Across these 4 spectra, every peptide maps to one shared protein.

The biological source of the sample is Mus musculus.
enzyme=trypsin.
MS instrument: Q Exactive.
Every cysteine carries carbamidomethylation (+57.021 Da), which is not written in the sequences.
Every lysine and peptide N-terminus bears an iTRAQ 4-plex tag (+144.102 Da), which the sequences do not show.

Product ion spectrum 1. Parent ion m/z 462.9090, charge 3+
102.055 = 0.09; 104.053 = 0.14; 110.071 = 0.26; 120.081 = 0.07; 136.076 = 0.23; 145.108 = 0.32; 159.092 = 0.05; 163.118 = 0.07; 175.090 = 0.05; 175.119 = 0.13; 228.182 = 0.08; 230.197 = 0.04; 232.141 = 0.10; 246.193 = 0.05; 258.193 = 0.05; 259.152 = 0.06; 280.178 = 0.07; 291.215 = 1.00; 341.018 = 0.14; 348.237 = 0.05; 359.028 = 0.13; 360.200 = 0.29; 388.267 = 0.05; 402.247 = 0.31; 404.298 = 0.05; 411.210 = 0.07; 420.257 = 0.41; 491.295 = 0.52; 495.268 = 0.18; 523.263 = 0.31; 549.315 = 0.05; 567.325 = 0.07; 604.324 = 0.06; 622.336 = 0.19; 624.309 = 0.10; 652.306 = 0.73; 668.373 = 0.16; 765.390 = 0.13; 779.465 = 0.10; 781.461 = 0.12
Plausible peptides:
  SQYEIMAEK (confidence 99%)
Fragment matches:
- imm(E), 102.055
- imm(M), 104.053
- imm(Y), 136.076
- intact tag, 145.108
- b1, 232.141
- y1, 291.215
- b2, 360.200
- y2-H2O, 402.247
- y2, 420.257
- y3, 491.295
- a3, 495.268
- b3, 523.263
- y4-H2O, 604.324
- y4, 622.336
- a4, 624.309
- b4, 652.306
- b5, 765.390

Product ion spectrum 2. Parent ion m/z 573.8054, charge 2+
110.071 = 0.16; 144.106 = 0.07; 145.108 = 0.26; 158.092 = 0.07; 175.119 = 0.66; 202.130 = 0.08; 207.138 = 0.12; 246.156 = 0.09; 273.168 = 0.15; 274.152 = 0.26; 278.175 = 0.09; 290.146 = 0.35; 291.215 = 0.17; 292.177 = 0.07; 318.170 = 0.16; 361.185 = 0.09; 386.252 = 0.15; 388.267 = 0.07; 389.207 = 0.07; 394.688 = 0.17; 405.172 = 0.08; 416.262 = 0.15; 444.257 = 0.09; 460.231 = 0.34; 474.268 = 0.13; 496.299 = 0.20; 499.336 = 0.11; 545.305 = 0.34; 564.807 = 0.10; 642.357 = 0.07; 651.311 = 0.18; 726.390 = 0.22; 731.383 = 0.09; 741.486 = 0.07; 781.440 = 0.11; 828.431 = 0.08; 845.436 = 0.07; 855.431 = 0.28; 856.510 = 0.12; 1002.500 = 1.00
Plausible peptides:
  FETEHALR (confidence 99%)
Fragment matches:
- imm(H), 110.071
- intact tag, 145.108
- y1-NH3, 158.092
- y1, 175.119
- b1, 292.177
- b5²⁺, 394.688
- y4, 496.299
- b4, 651.311
- y6, 726.390
- y7, 855.431

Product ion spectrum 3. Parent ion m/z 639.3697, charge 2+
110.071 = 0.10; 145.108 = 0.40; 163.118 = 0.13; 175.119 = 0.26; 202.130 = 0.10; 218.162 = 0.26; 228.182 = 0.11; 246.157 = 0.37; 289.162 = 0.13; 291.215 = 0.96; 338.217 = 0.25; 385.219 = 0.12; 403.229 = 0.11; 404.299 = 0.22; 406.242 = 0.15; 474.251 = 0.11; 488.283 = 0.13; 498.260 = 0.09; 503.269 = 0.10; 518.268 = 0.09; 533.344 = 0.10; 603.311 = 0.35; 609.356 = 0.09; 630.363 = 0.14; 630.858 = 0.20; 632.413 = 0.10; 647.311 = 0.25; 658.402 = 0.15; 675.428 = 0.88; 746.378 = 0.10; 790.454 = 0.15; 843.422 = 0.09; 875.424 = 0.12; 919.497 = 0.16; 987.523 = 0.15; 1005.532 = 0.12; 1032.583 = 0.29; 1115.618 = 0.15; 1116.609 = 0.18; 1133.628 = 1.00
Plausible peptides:
  TIEDLRDK (confidence 99%)
Fragment matches:
- intact tag, 145.108
- a1, 218.162
- b1, 246.157
- y1, 291.215
- y4²⁺, 338.217
- internal DLR, 385.219
- y2, 406.242
- b3, 488.283
- b4, 603.311
- precursor-H2O²⁺, 630.363
- precursor-NH3²⁺, 630.858
- y4-NH3, 658.402
- y4, 675.428
- y5, 790.454
- y6, 919.497
- b7, 987.523
- y7, 1032.583

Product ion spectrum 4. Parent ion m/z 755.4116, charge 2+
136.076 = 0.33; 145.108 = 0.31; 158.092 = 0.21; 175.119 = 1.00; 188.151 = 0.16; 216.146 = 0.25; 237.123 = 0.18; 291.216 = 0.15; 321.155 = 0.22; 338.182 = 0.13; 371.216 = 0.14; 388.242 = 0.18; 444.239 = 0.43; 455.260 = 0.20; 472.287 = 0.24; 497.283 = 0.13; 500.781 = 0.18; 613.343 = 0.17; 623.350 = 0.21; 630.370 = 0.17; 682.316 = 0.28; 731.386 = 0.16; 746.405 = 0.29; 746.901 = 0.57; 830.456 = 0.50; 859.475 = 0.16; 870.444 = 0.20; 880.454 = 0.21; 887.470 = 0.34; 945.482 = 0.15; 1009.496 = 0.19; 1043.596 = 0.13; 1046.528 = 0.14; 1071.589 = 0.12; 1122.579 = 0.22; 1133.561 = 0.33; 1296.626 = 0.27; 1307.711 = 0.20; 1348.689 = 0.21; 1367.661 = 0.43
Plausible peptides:
  SRLEQEIATYR (confidence 99%)
Fragment matches:
- imm(Y), 136.076
- intact tag, 145.108
- y1-NH3, 158.092
- y1, 175.119
- y2-NH3, 321.155
- y2, 338.182
- b2-NH3, 371.216
- b2, 388.242
- b6²⁺, 444.239
- b7²⁺, 500.781
- b4-NH3, 613.343
- y5, 623.350
- b4, 630.370
- precursor-H2O²⁺, 746.405
- precursor-NH3²⁺, 746.901
- a6, 859.475
- b6-NH3, 870.444
- y7, 880.454
- b6, 887.470
- y8, 1009.496
- a8, 1043.596
- b8, 1071.589
- y9, 1122.579

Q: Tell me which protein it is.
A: Keratin, type I cytoskeletal 19 (Krt19, P19001).

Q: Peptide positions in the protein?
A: TIEDLRDK (136-143), FETEHALR (172-179), SQYEIMAEK (257-265), SRLEQEIATYR (374-384).

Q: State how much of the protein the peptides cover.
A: Together they cover 36 out of 403 residues (9%).